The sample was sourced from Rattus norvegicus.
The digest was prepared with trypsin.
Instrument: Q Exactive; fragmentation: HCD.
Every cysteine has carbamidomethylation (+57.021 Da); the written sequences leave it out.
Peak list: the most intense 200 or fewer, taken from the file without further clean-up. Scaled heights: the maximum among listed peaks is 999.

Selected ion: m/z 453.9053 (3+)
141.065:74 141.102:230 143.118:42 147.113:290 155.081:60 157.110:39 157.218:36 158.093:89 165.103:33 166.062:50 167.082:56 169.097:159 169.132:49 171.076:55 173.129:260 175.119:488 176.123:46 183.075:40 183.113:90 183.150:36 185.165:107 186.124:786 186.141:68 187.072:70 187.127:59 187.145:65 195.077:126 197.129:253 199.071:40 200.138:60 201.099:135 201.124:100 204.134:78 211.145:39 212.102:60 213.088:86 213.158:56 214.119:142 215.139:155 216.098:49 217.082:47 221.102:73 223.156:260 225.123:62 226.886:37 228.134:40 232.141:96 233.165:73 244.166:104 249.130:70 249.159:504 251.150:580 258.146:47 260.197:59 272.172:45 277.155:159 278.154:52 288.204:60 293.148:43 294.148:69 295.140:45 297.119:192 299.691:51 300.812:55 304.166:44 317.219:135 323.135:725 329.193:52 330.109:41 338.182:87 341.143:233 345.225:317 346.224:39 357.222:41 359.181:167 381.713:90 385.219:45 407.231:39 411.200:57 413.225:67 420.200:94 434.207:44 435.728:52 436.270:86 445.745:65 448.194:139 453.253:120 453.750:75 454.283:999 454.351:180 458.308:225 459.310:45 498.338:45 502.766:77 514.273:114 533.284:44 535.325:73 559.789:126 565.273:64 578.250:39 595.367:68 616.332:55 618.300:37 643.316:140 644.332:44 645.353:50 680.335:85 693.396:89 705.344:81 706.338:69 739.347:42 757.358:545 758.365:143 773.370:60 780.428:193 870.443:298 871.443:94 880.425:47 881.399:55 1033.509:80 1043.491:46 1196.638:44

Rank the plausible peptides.
1. NVIYINETHTR: 99%

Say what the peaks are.
175.119: y1 | 413.225: y3 | 514.273: y4 | 643.316: y5 | 757.358: y6 | 870.443: y7 | 435.728: y7++ | 1033.509: y8 | 214.119: b2 | 157.110: y1-H2O | 158.093: y1-NH3 | 249.130: y4-NH3++ | 739.347: y6-H2O | 186.124: a2 | 176.123: y1 isotope | 187.127: a2 isotope | 758.365: y6 isotope | 871.443: y7 isotope
Further peaks fit a co-eluting peptide: GASGTFQLK (2+), giving 147.113: y1 | 216.098: b3 | 260.197: y2 | 535.325: y4 | 693.396: y6 | 780.428: y7